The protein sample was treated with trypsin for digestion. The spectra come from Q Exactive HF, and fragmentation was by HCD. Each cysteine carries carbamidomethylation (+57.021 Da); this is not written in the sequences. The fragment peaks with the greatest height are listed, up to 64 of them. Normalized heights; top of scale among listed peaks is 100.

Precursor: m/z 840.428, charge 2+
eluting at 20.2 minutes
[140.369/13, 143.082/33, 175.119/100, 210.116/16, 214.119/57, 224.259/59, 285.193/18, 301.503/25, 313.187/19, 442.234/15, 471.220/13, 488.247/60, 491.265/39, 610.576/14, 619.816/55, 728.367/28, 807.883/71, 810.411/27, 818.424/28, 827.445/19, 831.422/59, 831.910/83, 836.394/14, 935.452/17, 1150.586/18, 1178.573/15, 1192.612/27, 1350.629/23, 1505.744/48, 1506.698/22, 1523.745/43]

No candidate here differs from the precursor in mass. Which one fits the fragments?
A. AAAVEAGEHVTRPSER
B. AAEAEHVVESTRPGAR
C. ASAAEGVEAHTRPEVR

A
How many b and y ions match? 12 for A, 3 for B and 2 for C.

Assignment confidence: very high
Peak labels: 175.119 y1; 488.247 y4; 491.265 y8^2+; 619.816 y11^2+; 143.082 b2; 214.119 b3; 313.187 b4; 442.234 b5; 836.394 b9; 935.452 b10; 1192.612 b12; 1505.744 b15; 471.220 y4-17; 728.367 y6-17; 827.445 y7-17; 1350.629 y12-17; 285.193 a4; 831.422 p-18^2+; 831.910 p-17^2+